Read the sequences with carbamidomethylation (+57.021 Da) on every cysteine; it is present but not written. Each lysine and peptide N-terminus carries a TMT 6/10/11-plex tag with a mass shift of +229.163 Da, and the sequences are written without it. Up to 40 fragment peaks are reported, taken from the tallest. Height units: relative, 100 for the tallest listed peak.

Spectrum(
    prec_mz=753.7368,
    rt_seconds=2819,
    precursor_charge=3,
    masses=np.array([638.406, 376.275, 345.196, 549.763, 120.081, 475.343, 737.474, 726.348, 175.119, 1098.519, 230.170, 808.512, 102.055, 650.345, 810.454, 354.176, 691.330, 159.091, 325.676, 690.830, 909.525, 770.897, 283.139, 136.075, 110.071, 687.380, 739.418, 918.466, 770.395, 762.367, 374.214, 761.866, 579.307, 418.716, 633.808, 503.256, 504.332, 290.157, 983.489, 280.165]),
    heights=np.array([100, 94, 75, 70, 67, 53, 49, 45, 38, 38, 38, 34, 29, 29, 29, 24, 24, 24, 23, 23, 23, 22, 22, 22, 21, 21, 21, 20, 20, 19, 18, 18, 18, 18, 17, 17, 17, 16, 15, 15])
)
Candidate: DPHAWFDPANAAVYVK
How sure: very strong
Formula: C101[13C]8H157N23[15N]2O27
Error: -0.2 ppm
Intensity explained: 77%
Backbone bonds with an ion: 13 of 15
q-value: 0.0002
Organism: Oceanidesulfovibrio marinus
Order taken from the database: P2-H3, P8-A9
Fragment assignments: y1 at 376.275; y2 at 475.343; y3 at 638.406; y4 at 737.474; y5 at 808.512; b1 at 345.196; b3 at 579.307; b3++ at 290.157; b4 at 650.345; b4++ at 325.676; b5++ at 418.716; b6 at 983.489; b7 at 1098.519; b7++ at 549.763; b9++ at 633.808; b10++ at 690.830; b11++ at 726.348; b12++ at 761.866; int(PAN) at 283.139; int(PANA) at 354.176; imm. H at 110.071; imm. F at 120.081; imm. Y at 136.075; imm. W at 159.091; cleaved tag at 230.170; b10++ 13C at 691.330; b12++ 13C at 762.367

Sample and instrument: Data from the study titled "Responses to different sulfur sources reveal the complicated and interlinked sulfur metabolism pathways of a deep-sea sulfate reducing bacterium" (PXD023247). The sample derives from Oceanidesulfovibrio marinus. Enzyme: trypsin. Tandem mass spectra were obtained on Q Exactive Plus by means of HCD fragmentation.